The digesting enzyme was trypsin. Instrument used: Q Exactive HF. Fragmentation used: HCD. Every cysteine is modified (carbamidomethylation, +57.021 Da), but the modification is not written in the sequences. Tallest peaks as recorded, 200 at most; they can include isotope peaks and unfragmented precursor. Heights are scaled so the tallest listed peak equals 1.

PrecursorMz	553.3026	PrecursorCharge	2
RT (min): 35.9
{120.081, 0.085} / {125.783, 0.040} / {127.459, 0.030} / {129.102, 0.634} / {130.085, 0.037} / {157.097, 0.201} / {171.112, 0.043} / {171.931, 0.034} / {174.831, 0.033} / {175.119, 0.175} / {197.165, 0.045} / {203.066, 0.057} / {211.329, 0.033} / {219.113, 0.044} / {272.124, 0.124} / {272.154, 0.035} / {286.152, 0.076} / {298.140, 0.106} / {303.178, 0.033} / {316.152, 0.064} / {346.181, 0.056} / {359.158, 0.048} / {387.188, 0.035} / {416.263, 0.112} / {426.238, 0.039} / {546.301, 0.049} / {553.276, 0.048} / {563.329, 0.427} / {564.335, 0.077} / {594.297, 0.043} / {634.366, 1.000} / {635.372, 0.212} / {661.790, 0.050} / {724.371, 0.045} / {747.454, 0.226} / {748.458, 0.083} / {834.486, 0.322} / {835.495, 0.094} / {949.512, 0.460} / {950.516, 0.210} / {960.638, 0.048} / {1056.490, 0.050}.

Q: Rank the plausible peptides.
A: GVDSLAFLQR
Match probability: 99%
Runners-up: none found

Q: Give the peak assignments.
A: 175.119 [y1], 303.178 [y2], 416.263 [y3], 563.329 [y4], 634.366 [y5], 747.454 [y6], 834.486 [y7], 949.512 [y8], 157.097 [b2], 272.124 [b3], 359.158 [b4], 286.152 [y2-NH3], 546.301 [y4-NH3], 129.102 [a2], 203.066 [int DS], 219.113 [int AF], 298.140 [int DSL-H2O], 316.152 [int DSL], 387.188 [int DSLA], 120.081 [imm. F], 564.335 [y4 iso1], 635.372 [y5 iso1], 748.458 [y6 iso1], 835.495 [y7 iso1], 950.516 [y8 iso1]

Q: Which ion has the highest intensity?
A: At m/z 634.366 the ion is y5, which denotes the last 5 residues (AFLQR), charge 1+.

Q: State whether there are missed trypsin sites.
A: Zero missed sites.